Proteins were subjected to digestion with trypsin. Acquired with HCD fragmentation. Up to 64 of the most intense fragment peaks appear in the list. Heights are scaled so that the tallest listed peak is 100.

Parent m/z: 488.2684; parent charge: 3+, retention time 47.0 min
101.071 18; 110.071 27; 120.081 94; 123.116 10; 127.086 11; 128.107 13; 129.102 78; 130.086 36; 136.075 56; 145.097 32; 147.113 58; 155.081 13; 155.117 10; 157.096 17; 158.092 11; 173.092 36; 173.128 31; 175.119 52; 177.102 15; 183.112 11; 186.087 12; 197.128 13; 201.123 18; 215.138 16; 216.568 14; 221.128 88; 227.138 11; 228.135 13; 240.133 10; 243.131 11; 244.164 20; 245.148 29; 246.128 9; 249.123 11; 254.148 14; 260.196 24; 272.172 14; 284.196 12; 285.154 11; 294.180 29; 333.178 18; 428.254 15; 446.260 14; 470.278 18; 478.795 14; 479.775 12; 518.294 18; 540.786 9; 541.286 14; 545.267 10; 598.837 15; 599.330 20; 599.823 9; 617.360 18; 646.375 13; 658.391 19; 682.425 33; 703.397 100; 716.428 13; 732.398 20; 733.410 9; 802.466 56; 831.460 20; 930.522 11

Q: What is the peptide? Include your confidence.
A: TFQGVVDVVNKEK (very high)

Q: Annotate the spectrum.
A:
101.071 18 Q immonium; 110.071 27 ?; 120.081 94 F immonium; 123.116 10 ?; 127.086 11 ?; 128.107 13 ?; 129.102 78 y1-H2O; 130.086 36 y1-NH3; 136.075 56 ?; 145.097 32 ?; 147.113 58 y1; 155.081 13 ?; 155.117 10 ?; 157.096 17 ?; 158.092 11 ?; 173.092 36 ?; 173.128 31 ?; 175.119 52 ?; 177.102 15 ?; 183.112 11 ?; 186.087 12 ?; 197.128 13 ?; 201.123 18 ?; 215.138 16 ?; 216.568 14 ?; 221.128 88 a2; 227.138 11 ?; 228.135 13 ?; 240.133 10 ?; 243.131 11 ?; 244.164 20 ?; 245.148 29 ?; 246.128 9 ?; 249.123 11 b2; 254.148 14 ?; 260.196 24 ?; 272.172 14 ?; 284.196 12 ?; 285.154 11 int. QGV; 294.180 29 ?; 333.178 18 ?; 428.254 15 ?; 446.260 14 ?; 470.278 18 ?; 478.795 14 ?; 479.775 12 ?; 518.294 18 y4; 540.786 9 ?; 541.286 14 ?; 545.267 10 ?; 598.837 15 y11-H2O++; 599.330 20 y11-NH3++; 599.823 9 ?; 617.360 18 y5; 646.375 13 ?; 658.391 19 ?; 682.425 33 ?; 703.397 100 ?; 716.428 13 y6; 732.398 20 ?; 733.410 9 ?; 802.466 56 ?; 831.460 20 y7; 930.522 11 y8

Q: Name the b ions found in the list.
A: b2.

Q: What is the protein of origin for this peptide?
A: Ribosome-releasing factor 2, mitochondrial (Gfm2, Q8R2Q4), residues 231 to 243.

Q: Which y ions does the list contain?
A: y1, y4, y5, y6, y7 and y8.